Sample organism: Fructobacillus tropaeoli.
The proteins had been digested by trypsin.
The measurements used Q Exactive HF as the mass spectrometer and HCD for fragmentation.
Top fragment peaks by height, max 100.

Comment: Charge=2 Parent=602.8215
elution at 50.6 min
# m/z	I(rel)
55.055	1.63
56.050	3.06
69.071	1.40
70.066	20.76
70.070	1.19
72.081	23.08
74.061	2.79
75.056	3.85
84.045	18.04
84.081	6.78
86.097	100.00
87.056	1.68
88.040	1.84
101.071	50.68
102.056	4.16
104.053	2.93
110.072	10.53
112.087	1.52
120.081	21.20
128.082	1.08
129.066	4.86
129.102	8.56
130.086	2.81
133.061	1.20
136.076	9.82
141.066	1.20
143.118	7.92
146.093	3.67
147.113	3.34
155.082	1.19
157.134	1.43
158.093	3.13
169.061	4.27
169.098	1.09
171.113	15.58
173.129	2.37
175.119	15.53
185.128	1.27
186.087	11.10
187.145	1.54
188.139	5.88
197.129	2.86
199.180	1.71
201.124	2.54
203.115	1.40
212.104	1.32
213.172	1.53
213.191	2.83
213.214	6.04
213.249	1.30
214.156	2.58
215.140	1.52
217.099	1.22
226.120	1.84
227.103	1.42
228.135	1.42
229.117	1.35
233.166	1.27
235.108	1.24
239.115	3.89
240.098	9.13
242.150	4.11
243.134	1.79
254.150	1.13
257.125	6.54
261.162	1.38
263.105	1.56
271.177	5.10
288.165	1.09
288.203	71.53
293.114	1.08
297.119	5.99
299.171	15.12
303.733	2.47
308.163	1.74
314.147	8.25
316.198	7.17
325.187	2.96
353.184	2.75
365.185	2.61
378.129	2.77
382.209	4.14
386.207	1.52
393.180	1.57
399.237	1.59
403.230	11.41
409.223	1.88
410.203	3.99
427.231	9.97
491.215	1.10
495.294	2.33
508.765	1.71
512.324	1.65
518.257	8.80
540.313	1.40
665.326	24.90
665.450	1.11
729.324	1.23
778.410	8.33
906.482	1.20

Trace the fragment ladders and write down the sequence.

The 2+ precursor at m/z 602.8215 corresponds to a neutral mass of 1203.628 Da.

y ladder from the C-terminus, baseline water + proton = 19.018:
y1 175.119: +156.101 = R
y2 288.203: +113.084 = L/I
y3 403.230: +115.027 = D
y4 518.257: +115.027 = D
y5 665.326: +147.069 = F
y6 778.410: +113.084 = L/I
Remainder from the last y ion to MH+: 426.23 = a stretch that the mass alone does not identify

b series from the N-terminal end, starting value H+ (1.007):
b2 171.113: +170.106 = a gap that could be A + V, or G + L/I
b3 299.171: +128.058 = Q
b4 427.231: +128.060 = Q
b5 540.313: +113.082 = L/I

These steps get as far as <gap 170.106>QQLFDDLR, leaving the gaps open. Mass does not tell L from I, so L stands for either.

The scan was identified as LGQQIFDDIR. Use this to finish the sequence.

The gap of 170.106 is LG, calculated 170.106.
The whole peptide comes to 1203.625 Da, against 1203.628 measured.

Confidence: 0.99
Peaks accounted for:
- immonium L/I, 86.097
- y2, 288.203
- immonium Q, 101.071
- y5, 665.326
- immonium F, 120.081
- immonium Q-NH3, 84.045
- b2, 171.113
- y1, 175.119
- b3, 299.171
- y3, 403.230
- internal-GQ, 186.087
- b4, 427.231
- y4, 518.257
- y6, 778.410
- internal-GQQ, 314.147
- a2, 143.118
- internal-QQ, 257.125
- a3, 271.177
- internal-QI, 242.150
- b4-NH3, 410.203
- y1-NH3, 158.093
- internal-FDD, 378.129
- internal-QI-CO, 214.156
- internal-DI-CO, 201.124
- b4-H2O, 409.223
- immonium D, 88.040
- y8-H2O 2+, 508.765
- a5, 512.324
- a4, 399.237
- internal-FD, 263.105
- immonium R-NH3, 112.087
- y3-NH3, 386.207
- b5, 540.313
- internal-IF, 261.162
- internal-DI, 229.117
- internal-IF-CO, 233.166
- internal-FD-CO, 235.108
- internal-IFDD, 491.215